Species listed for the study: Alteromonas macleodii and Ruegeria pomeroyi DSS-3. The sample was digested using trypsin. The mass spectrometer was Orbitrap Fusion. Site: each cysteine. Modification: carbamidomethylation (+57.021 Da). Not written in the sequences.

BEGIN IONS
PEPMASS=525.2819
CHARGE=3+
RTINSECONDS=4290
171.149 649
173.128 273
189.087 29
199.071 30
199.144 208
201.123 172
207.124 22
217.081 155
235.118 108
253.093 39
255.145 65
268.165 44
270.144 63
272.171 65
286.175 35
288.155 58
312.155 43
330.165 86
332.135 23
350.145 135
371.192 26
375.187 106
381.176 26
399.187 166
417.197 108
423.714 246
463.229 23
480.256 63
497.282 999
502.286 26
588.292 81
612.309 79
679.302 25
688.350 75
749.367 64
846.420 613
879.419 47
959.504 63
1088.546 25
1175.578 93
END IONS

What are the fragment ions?
171.149 is a2 | 173.128 is int SI-CO | 189.087 is int SE-CO | 199.071 is int SE-H2O | 199.144 is b2 | 201.123 is int SI | 207.124 is int PH-CO | 217.081 is int SE | 235.118 is int PH | 253.093 is int HD | 255.145 is y2-NH3 | 268.165 is b3-H2O | 270.144 is int SIS-H2O | 272.171 is y2 | 286.175 is b3 | 288.155 is int SIS | 312.155 is int ISE-H2O | 330.165 is int ISE | 350.145 is int PHD | 375.187 is y6^2 | 417.197 is int SISE | 423.714 is y7^2 | 463.229 is int LPHD | 480.256 is y8^2 | 497.282 is y4 | 588.292 is y10^2 | 612.309 is y5 | 688.350 is y12^2 | 749.367 is y6 | 846.420 is y7 | 959.504 is y8 | 1088.546 is y9 | 1175.578 is y10

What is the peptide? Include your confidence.
1. VVSISELPHDPQPR, probability 0.99

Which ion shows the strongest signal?
The peak at m/z 497.282 comes from y4, that is, the last 4 residues (PQPR), charge 1+.

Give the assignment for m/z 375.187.
The peak at m/z 375.187 comes from y6^2, that is, the last 6 residues (HDPQPR), charge 2+.

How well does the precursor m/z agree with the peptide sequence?
Theoretical m/z 525.2826; mass error -1.4 ppm.

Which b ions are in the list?
b2 and b3.